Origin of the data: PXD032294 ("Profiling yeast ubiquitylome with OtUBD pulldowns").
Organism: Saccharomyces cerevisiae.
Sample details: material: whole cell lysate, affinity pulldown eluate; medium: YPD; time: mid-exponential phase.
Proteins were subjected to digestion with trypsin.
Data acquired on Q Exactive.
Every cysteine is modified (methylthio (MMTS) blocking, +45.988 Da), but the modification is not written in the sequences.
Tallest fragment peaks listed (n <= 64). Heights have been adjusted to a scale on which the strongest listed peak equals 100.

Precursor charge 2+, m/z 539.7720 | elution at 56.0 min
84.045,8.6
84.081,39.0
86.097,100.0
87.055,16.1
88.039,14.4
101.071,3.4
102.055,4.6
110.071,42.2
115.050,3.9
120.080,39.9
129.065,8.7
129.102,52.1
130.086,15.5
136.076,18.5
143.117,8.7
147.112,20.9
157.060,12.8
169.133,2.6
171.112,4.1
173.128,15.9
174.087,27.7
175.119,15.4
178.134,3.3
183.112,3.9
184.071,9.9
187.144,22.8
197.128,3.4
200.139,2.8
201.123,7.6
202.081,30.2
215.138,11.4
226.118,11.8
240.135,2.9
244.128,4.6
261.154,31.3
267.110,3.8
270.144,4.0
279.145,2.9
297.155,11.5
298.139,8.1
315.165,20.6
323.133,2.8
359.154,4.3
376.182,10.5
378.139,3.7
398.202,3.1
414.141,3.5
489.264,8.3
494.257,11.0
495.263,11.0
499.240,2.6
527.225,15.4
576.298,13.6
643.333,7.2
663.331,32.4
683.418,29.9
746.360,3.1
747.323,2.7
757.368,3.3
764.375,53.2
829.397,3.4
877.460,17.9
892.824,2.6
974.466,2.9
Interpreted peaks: y1 +K 147.112; y2 +N 261.154; y3 +D 376.182; y4 +L 489.264; y5 +S 576.298; y6 +S 663.331; y7 +T 764.375; y8 +L 877.460; b2 +NS 202.081; b3 +L 315.165; y1-H2O 129.102; y1-NH3 130.086; y2-NH3 244.128; y3-NH3 359.154; y7-H2O 746.360; b2-H2O 184.071; b3-H2O 297.155; b3-NH3 298.139; b4-H2O 398.202; a1 87.055; a2 174.087; internal-SL-CO 173.128; internal-SL-H2O 183.112; internal-LT-CO 187.144; internal-LT-H2O 197.128; internal-SL 201.123; internal-LT 215.138; immonium K-NH3 84.081; immonium L/I 86.097; immonium D 88.039
Rank 1: NSLTSSLDNK
Estimated confidence: firm, 99%
Alternatives: n/a
Formula: C43H75N13O19
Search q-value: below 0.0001
Species: Saccharomyces cerevisiae